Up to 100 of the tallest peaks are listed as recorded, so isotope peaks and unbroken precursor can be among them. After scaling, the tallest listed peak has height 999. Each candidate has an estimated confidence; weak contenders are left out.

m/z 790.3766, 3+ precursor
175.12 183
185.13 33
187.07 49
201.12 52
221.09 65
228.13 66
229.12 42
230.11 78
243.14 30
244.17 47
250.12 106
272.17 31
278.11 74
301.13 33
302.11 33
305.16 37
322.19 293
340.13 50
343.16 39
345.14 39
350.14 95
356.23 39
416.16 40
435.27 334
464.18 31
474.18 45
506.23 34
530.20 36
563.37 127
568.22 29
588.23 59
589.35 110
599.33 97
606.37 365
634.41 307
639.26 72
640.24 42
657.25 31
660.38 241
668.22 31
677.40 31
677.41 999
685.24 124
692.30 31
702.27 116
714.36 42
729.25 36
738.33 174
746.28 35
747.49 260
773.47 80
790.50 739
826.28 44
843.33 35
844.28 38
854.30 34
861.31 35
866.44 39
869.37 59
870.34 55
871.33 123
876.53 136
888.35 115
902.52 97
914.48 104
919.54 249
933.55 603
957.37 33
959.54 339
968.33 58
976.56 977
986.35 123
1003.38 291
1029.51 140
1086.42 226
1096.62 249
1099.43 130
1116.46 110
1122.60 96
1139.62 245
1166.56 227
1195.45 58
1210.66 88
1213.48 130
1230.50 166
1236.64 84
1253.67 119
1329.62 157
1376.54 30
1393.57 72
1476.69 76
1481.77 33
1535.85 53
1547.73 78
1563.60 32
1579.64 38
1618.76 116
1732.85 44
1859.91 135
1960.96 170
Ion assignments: 175.12 -> y1; 185.13 -> internal IA; 187.07 -> internal GE; 201.12 -> internal DL-CO; 221.09 -> internal YG; 228.13 -> internal LN; 229.12 -> internal DL; 230.11 -> b3; 243.14 -> internal AK(carb); 250.12 -> internal NY-CO; 278.11 -> internal NY; 301.13 -> internal NW; 302.11 -> internal WD; 305.16 -> y2-NH3; 322.19 -> y2; 343.16 -> internal DLN; 345.14 -> b4; 350.14 -> internal YGE; 356.23 -> internal IAK(carb); 416.16 -> internal NWD; 435.27 -> y3; 464.18 -> internal NYGE; 474.18 -> b5; 506.23 -> internal DLNY; 588.23 -> b6; 589.35 -> y4-NH3; 606.37 -> y4; 660.38 -> y5-NH3; 677.41 -> y5; 685.24 -> b7-NH3; 702.27 -> b7; 773.47 -> y6-NH3; 870.34 -> b8-H2O; 871.33 -> b8-NH3; 888.35 -> b8; 919.54 -> y7; 959.54 -> y8-NH3; 976.56 -> y8; 986.35 -> b9-NH3; 1003.38 -> b9; 1099.43 -> b10-NH3; 1116.46 -> b10; 1122.60 -> y9-NH3; 1139.62 -> y9; 1213.48 -> b11-NH3; 1230.50 -> b11; 1236.64 -> y10-NH3; 1253.67 -> y10; 1376.54 -> b12-NH3; 1393.57 -> b12; 1481.77 -> y12; 1579.64 -> b14
Candidate peptides:
* AASDENNWDLNYGEIAK(carb)IFR: fairly confident
Molecular formula: C104H153N29O35 | Precursor mass error: -0.2 ppm | Bonds covered: 17 of 19 | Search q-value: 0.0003 | Measured neutral mass: 2368.108 Da | Residues the ladder does not order: A1-S3

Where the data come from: Sample from Enterobacter cloacae. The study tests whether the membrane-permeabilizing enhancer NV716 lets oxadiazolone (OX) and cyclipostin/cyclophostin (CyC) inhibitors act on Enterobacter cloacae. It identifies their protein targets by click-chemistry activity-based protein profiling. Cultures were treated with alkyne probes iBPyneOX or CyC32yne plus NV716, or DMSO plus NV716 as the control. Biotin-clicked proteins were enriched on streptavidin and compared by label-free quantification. Sample conditions: strain: ATCC 23355; material: cell lysate; extract: streptavidin enrichment of click-labelled proteins. Digestion enzyme: trypsin. Data acquired on Q Exactive Plus. Fragment m/z values are singly charged equivalents where a charge could be assigned, and as recorded otherwise.